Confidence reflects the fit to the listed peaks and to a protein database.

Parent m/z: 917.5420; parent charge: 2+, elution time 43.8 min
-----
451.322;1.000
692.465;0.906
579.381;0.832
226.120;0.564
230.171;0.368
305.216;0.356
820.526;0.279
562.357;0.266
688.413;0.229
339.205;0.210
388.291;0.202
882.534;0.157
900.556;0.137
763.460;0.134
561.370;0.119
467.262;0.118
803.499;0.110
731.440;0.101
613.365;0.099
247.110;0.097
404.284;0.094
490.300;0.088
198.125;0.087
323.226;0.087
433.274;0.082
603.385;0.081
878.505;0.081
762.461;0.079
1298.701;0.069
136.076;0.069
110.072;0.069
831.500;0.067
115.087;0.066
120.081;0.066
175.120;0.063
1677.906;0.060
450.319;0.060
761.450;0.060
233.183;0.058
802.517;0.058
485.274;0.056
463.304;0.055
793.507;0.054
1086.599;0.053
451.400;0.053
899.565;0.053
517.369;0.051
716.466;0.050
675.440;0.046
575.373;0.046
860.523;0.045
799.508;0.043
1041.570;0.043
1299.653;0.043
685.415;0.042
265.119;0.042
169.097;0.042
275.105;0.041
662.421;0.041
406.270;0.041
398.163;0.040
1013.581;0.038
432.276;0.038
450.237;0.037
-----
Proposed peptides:
  [+304.2071]-QGIQFYTLQK[+304.2071] (uncertain)
  [+304.2071]-QGIQFYTQLK[+304.2071] (outside chance)
Peak assignments (best match): y1 = 451.322; y2 = 579.381; y3 = 692.465; y4 = 793.507; b1 = 433.274; b2 = 490.300; b3 = 603.385; b4 = 731.440; b5 = 878.505; b6 = 1041.570; y2-H2O = 561.370; y2-NH3 = 562.357; y3-NH3 = 675.440; a6 = 1013.581; internal YT-H2O = 247.110; internal YT = 265.119; immonium F = 120.081; immonium Y = 136.076; tag ion = 305.216

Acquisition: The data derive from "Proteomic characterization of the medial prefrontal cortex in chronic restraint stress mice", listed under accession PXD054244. Species sampled: Mus musculus. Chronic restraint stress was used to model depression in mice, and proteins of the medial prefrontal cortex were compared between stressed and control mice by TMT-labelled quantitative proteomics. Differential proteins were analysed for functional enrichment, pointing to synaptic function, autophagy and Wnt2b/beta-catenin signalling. Conditions of this sample: material: medial prefrontal cortex. Proteolysis: trypsin. For these measurements the instrument was Orbitrap Fusion Lumos.